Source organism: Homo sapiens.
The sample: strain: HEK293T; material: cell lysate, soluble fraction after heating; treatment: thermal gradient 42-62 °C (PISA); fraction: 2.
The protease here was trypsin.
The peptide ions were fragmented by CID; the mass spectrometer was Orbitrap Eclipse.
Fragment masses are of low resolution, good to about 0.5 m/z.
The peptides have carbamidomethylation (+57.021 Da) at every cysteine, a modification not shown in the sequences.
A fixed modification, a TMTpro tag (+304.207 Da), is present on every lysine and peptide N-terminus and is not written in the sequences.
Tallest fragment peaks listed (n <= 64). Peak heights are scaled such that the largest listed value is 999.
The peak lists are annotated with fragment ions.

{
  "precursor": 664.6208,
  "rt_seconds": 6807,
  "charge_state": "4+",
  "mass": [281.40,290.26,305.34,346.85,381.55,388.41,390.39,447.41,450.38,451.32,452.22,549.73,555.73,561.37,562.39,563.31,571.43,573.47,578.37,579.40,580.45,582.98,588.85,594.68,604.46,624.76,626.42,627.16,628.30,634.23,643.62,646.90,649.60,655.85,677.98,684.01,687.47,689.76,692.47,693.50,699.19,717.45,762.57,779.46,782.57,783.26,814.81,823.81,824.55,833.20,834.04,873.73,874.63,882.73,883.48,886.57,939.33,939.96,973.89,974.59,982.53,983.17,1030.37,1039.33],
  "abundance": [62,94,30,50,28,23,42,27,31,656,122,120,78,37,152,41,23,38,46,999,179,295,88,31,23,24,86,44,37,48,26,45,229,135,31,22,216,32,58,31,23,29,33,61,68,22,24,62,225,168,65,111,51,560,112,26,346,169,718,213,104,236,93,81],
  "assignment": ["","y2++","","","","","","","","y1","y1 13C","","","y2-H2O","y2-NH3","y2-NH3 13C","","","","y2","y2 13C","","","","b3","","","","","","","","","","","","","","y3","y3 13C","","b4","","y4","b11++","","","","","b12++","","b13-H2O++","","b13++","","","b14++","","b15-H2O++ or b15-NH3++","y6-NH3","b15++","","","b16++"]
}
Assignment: AEVIM[+15.9949]NYHVGETVLSLQK
Certainty: 99%
Elemental formula: C106[13C]14H197N25[15N]4O35S; Calculated monoisotopic mass: 2654.4599 Da; Mass error: -2.2 ppm; Share of listed intensity explained: 61%; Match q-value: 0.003; Observed mass: 2654.454 Da; Residues whose order the peaks leave open: A1-V3, M5-E11